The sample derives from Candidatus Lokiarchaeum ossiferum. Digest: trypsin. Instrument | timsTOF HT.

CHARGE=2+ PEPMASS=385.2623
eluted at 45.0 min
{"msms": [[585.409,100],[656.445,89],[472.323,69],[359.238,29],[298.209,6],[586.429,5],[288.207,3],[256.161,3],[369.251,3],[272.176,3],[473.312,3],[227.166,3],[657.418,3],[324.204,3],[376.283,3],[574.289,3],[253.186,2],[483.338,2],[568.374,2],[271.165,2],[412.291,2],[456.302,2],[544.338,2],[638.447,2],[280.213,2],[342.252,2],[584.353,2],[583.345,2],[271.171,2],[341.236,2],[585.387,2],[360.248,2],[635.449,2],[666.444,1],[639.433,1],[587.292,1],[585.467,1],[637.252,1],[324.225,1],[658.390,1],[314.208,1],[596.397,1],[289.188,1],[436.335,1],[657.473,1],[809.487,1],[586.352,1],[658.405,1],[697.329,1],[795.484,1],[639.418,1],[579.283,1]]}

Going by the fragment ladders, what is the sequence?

With m/z 385.2623 and charge 2+, the precursor has a neutral mass of 768.510 Da.

From the C-terminus, the y series, with water plus one proton (19.018) as its origin:
y2 288.207: +269.189 = possibly L/I + R
y3 359.238: +71.031 = A
y4 472.323: +113.085 = L/I
y5 585.409: +113.086 = L/I
y6 656.445: +71.036 = A
From the last y ion up to MH+: 113.07 = L/I

Partial sequence: LALLA[269.189]. Read L as L or I.

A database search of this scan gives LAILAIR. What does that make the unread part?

269.189: IR, 269.185 by calculation
The peptide's calculated mass is 768.522 Da.

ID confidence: 0.90
Annotation: 271.171 = y2-NH3 | 288.207 = y2 | 298.209 = b3 | 359.238 = y3 | 369.251 = internal AILA | 472.323 = y4 | 568.374 = y5-NH3 | 585.409 = y5 | 639.418 = y6-NH3 | 656.445 = y6